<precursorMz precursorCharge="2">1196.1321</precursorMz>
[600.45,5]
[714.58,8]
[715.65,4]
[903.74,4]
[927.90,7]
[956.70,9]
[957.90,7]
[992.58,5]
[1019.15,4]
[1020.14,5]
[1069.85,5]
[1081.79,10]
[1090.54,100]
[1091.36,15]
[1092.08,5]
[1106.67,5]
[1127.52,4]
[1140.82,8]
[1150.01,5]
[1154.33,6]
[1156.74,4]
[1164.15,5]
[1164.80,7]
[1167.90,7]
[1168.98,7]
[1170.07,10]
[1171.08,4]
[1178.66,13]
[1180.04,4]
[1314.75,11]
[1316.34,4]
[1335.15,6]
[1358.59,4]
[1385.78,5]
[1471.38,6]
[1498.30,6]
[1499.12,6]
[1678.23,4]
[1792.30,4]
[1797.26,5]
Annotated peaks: {"600.45": "y5", "714.58": "y6 +N", "956.70": "y8 +EI", "1069.85": "y9 +L", "1140.82": "y10 +A", "927.90": "y17^2", "1090.54": "y20^2 +PVE", "1678.23": "b16", "715.65": "y6+i"}
ID: LVPVEGPDSPLFALEINPEQAR (confidence 90%)
Mods: none
Chemical formula: C108H171N27O34
Monoisotopic mass: 2390.2482 Da
Precursor mass error: +0.6 ppm
Bond coverage: 7 of 21
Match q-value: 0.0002
Neutral mass: 2390.250 Da

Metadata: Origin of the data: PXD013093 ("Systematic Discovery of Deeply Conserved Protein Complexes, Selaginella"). Species: Selaginella moellendorffii. The sample: run type: fraction series; material: green tissue; extract: native protein extract, size exclusion chromatography; fraction: SEC fraction 05. The protease here was trypsin. Acquired on Orbitrap Fusion Lumos. Fragments were measured at unit resolution, so match them within 0.5 m/z.